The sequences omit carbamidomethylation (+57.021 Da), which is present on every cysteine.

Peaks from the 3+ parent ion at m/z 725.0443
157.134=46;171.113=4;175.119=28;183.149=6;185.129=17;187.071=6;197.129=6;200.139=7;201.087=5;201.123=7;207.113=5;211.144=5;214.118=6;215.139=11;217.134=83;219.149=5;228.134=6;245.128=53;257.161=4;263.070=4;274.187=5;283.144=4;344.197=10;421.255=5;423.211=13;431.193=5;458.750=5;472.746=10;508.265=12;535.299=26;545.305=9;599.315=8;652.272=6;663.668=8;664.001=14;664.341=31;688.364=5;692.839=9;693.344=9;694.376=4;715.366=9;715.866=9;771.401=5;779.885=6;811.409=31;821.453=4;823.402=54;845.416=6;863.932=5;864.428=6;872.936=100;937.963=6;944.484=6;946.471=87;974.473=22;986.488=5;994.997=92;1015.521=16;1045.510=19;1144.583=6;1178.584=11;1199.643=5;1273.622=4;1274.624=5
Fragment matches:
- y1 +R, 175.119
- y2 +V, 274.187
- y3 +F, 421.255
- y4 +N, 535.299
- y5 +E, 664.341
- y6 +F, 811.409
- y7 +Y, 974.473
- y8 +A, 1045.510
- y9 +V, 1144.583
- y10 +E, 1273.622
- y11 2+ +R, 715.366
- y12 2+ +E, 779.885
- y13 2+ +S, 823.402
- y14 2+ +V, 872.936
- y15 2+ +F, 946.471
- y16 2+ +P, 994.997
- y16 3+, 663.668
- b2 +AL, 185.129
- b11, 1199.643
- y2-NH3, 257.161
- y14-H2O 2+, 863.932
- y14-NH3 2+, 864.428
- y15-NH3 2+, 937.963
- y16-NH3 2+, 986.488
- a2, 157.134
- VA internal, 171.113
- LP-CO internal, 183.149
- LP internal, 211.144
- PF-CO internal, 217.134
- PF internal, 245.128
- PFV internal, 344.197
- y16 3+ isotope, 664.001
- y11 2+ isotope, 715.866
- y10 isotope, 1274.624
Suggested sequence: ALPFVSEREVAYFENFVR
P(correct): 99%
Modifications: none
Formula: C102H149N25O28
Mass error: +4.9 ppm
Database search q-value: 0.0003
Taxon: Acetivibrio thermocellus
Measured neutral mass: 2172.111 Da
Residues whose order the peaks leave open: A1-L2

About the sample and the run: Sample details: organism: SEM1b microbial consortium (Ruminiclostridium thermocellum, Coprothermobacter proteolyticus, Methanothermobacter thermautotrophicus and others); material: cells from culture; medium: spruce cellulose medium; time: 23 h. Digest: trypsin. How were the spectra acquired? On Q Exactive, using HCD.